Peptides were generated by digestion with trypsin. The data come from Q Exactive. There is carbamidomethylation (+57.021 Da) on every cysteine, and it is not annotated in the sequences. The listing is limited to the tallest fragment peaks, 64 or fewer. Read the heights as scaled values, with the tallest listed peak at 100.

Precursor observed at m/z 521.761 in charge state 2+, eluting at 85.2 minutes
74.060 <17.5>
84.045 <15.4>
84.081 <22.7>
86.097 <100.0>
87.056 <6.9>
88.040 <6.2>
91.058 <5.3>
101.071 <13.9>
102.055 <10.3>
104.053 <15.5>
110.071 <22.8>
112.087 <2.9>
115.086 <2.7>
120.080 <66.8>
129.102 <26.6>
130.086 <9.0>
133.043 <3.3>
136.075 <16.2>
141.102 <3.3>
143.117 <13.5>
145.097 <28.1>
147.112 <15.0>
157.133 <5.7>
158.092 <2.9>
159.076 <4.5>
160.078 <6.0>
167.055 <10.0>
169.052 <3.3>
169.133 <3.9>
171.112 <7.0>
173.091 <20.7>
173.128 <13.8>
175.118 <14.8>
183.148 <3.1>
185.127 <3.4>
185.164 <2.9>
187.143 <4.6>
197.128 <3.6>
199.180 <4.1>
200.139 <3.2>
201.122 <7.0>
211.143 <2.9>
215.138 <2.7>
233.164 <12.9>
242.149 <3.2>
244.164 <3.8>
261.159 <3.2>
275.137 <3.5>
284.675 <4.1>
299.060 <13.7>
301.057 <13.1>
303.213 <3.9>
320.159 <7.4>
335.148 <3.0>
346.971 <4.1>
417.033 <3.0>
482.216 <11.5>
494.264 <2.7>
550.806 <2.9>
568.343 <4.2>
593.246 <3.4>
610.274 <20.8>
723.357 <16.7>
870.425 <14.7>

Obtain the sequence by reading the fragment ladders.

Precursor m/z = 521.761, charge = 2+, neutral mass = 1041.507 Da.

y ladder, read from the C-terminal end, beginning with water plus a proton (19.018):
y1 175.118: +156.100 = R
y2 335.148: +160.030 = C(+57.02)
y3 482.216: +147.068 = F
y4 610.274: +128.058 = Q
y5 723.357: +113.083 = L/I
y6 870.425: +147.068 = F
MH+ minus the last y ion: 172.09 = perhaps A + T (order unknown)

b series | from N-terminus | start H+ (1.007):
b2 173.091: +172.084 = perhaps A + T (order unknown)
b3 320.159: +147.068 = F

Combined: [172.084]FLQFCR. These steps give only the mass of each gap. Any L could be I.

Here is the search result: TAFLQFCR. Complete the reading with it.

172.084 Da is TA, whose residues add up to 172.085.
Whole peptide: calculated 1041.507 Da, measured 1041.507.

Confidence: firm
Explained peaks: [(74.060, "a1"), (84.045, "immonium Q-NH3"), (86.097, "immonium L/I"), (101.071, "immonium Q"), (112.087, "immonium R-NH3"), (120.080, "immonium F"), (133.043, "immonium C(cam)"), (145.097, "a2"), (158.092, "y1-NH3"), (173.091, "b2"), (175.118, "y1"), (233.164, "FL-CO internal"), (242.149, "LQ internal"), (261.159, "FL internal"), (320.159, "b3"), (335.148, "y2"), (482.216, "y3"), (593.246, "y4-NH3"), (610.274, "y4"), (723.357, "y5"), (870.425, "y6")]